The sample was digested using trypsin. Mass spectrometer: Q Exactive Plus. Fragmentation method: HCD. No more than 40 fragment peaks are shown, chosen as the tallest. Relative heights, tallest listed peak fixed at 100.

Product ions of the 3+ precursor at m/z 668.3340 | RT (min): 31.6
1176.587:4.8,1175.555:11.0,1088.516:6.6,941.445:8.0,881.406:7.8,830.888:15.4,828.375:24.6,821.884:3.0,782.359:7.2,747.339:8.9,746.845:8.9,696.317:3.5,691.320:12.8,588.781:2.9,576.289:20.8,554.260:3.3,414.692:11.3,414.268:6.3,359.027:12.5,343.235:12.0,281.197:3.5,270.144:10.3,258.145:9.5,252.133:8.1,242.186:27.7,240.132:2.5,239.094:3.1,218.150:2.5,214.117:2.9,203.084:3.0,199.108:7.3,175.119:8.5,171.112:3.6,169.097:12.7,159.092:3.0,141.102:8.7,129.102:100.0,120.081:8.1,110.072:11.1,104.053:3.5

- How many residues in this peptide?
  It has 18 residues.

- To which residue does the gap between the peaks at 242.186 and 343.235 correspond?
  The interval measures 101.049 and matches threonine (T), residue mass 101.048.

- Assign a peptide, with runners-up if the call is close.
  LKTPATSESFIHDGSAWR (0.90)

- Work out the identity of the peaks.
  175.12 -> y1 | 576.29 -> y5 | 691.32 -> y6 | 828.38 -> y7 | 414.69 -> y7++ | 941.45 -> y8 | 1088.52 -> y9 | 1175.56 -> y10 | 696.32 -> y12++ | 746.85 -> y13++ | 782.36 -> y14++ | 830.89 -> y15++ | 554.26 -> y15+++ | 881.41 -> y16++ | 242.19 -> b2 | 343.24 -> b3 | 821.88 -> y15-H2O++ | 141.10 -> PA-CO internal | 169.10 -> PA internal | 171.11 -> TP-CO internal | 199.11 -> TP internal | 252.13 -> TPA-H2O internal | 270.14 -> TPA internal | 110.07 -> H immonium | 120.08 -> F immonium | 159.09 -> W immonium